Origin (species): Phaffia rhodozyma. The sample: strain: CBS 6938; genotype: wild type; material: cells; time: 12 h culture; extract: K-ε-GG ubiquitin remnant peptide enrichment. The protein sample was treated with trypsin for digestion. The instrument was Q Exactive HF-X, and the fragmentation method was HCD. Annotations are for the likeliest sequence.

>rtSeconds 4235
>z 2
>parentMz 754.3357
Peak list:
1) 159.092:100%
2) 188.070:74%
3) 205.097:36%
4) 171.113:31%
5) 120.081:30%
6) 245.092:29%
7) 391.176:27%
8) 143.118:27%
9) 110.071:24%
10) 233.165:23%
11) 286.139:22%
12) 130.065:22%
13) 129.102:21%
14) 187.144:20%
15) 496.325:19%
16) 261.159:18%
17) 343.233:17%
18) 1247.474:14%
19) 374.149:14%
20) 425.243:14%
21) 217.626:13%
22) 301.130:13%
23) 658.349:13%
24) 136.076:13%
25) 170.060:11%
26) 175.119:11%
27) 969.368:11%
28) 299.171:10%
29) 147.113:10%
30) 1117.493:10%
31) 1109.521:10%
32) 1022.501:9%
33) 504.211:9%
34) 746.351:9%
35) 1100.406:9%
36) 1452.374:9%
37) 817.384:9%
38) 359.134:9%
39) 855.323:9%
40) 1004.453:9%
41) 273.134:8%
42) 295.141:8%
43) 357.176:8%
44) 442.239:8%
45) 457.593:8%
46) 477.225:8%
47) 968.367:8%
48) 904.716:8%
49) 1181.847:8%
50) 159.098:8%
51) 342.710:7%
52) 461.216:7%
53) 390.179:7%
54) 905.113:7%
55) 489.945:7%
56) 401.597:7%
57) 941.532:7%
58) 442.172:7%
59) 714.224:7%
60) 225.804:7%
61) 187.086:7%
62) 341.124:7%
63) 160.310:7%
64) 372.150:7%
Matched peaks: y1 +W (205.097); y2 +W (391.176); y7 (1004.453); b2 +VA (171.113); b3 +D (286.139); b4 +A (357.176); b5 +M(ox) (504.211); b6 +K(gg) (746.351); b7 +A (817.384); b10 +QGD (1117.493); y1-H2O (187.086); a2 (143.118); internal GDW (359.134); internal AQGD (372.150); internal K(gg)AQ (442.239); internal AM(ox)K(gg) (461.216); Imm-W (159.092)
Rank 1: VADAM(ox)K(gg)AQGDWW
Probability correct: 99%
Modified residues: oxidation on M5 and a diglycine remnant of ubiquitin on K6; Elemental formula: C66H94N18O21S; Error: +0.5 ppm; Bond coverage: 8 of 11; Measured neutral mass: 1506.657 Da